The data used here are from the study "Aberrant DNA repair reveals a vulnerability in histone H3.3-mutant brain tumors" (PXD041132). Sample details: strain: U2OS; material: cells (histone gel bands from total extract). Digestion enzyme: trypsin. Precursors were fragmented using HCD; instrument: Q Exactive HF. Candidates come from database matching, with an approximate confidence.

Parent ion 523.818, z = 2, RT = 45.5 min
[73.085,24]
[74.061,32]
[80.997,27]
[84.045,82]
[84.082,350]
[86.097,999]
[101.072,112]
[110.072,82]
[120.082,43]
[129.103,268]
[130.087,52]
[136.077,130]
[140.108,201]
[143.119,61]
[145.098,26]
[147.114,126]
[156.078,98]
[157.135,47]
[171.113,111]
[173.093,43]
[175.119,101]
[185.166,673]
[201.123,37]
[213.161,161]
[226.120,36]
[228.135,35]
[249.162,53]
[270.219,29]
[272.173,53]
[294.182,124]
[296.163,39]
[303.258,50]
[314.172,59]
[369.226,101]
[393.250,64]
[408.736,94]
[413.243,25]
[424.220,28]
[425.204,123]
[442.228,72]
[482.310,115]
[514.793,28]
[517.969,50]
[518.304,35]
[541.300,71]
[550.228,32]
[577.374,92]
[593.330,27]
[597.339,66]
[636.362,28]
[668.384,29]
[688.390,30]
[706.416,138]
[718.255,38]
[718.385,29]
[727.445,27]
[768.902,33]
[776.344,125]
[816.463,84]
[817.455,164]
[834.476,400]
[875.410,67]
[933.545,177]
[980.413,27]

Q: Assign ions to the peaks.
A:
y1	147.11
y2	294.18
y3	393.25
y4	577.37
y5	706.42
y6	834.48
y7	933.55
b2	213.16
y1-H2O	129.10
y1-NH3	130.09
y6-H2O	816.46
y6-NH3	817.46
y6-H2O²⁺	408.74
a2	185.17
internal-VQ	228.14
internal-EK[+56.0262]-H2O	296.16
internal-EK[+56.0262]	314.17
internal-EK[+56.0262]V	413.24
internal-VQEK[+56.0262]	541.30
Imm-E-H2O	84.05
Imm-K-NH3	84.08
Imm-L/I	86.10
Imm-Q	101.07
Imm-F	120.08

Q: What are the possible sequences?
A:
- IVQEK[+56.0262]VFK (0.90)

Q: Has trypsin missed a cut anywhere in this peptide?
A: No missed sites.